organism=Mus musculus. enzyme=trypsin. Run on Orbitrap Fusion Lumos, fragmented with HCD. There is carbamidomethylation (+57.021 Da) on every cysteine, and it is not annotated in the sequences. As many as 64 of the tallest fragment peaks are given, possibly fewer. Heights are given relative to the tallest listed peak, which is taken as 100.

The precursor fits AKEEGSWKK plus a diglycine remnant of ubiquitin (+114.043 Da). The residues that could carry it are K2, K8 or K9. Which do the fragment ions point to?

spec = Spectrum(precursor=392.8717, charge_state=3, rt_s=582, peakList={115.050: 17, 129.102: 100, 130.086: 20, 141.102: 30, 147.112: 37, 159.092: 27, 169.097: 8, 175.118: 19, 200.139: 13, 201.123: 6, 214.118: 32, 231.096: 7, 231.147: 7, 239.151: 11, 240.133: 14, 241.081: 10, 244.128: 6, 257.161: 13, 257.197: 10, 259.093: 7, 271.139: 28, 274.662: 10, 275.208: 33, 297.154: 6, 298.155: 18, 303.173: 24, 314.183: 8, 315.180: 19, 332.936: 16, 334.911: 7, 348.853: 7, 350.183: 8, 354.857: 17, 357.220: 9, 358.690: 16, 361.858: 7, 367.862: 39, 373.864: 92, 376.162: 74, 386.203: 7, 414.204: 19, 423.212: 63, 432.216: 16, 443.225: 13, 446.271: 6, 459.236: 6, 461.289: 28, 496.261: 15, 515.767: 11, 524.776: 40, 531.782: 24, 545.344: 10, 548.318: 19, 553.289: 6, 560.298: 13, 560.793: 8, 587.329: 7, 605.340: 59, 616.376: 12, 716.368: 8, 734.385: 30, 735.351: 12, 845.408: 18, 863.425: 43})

K2 accounts for y2 at 275.208, y5 at 605.340 and y7 at 863.425, which K8 cannot do. Placement on K2 fits y1 at 147.112, y5 at 605.340 and y7 at 863.425; placement on K9 does not. Modification site K2, peptide AK(+114.04)EEGSWKK.

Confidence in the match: 99%
Ions assigned:
y1-H2O 129.102
y7-H2O²⁺ 423.212
y5 605.340
y7 863.425
y1 147.112
y2 275.208
y6 734.385
y3 461.289
imm(W) 159.092
y5²⁺ 303.173
y1-NH3 130.086
y4 548.318
y7-H2O 845.408
y7²⁺ 432.216
y6-H2O²⁺ 358.690
b3 443.225
y2-H2O 257.197
y4²⁺ 274.662
b2 314.183
y6-H2O 716.368
y5-H2O 587.329
y3²⁺ 231.147
int GSWK 459.236
y8²⁺ 553.289
b2-NH3 297.154